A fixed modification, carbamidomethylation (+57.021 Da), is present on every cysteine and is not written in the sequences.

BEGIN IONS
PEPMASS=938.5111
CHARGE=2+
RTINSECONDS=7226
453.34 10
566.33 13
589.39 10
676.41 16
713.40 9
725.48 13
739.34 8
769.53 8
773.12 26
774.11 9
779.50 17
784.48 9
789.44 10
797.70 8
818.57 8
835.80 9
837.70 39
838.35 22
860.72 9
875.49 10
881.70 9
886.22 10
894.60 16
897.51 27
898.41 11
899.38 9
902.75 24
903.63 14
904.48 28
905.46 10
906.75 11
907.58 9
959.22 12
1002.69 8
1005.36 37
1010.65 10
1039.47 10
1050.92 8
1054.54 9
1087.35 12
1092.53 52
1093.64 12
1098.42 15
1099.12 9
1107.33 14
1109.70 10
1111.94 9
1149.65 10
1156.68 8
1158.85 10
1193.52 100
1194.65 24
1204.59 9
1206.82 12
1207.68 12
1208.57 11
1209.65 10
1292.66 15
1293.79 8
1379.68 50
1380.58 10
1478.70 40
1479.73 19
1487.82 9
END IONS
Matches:
  NLGIVSVTSTDISSLYAK(+8) - 0.99
Elemental formula: C76[13C]6H138N18[15N]2O29; Monoisotopic mass: 1875.0081 Da; Explained intensity: 47%; Stretches of unproven order: L2-I4, S14-L15, Y16-K18
Marked peaks: 1193.52 = y11, 1092.53 = y10, 1379.68 = y13, 1478.70 = y14, 1005.36 = y9, 904.48 = y8, 1194.65 = y11 isotope, 1479.73 = y14 isotope, 676.41 = y6, 1292.66 = y12, 566.33 = b6-H2O, 1093.64 = y10 isotope, 589.39 = y5, 1380.58 = y13 isotope, 905.46 = y8 isotope, 789.44 = y7, 881.70 = y17++, 1487.82 = b15, 784.48 = b8, 1293.79 = y12 isotope

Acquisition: Taxonomy: Homo sapiens. Conditions of this sample: strain: RPE-1; material: cell lysate; extract: GFP nanotrap immunoprecipitation; silac channels: GFP (light), GFP-SNX3 (medium), GFP-SNX12 (heavy). Protein digestion was performed with trypsin. Mass spectrometer LTQ Orbitrap Velos, fragmentation CID. The fragment scans are low resolution (about ±0.5 m/z).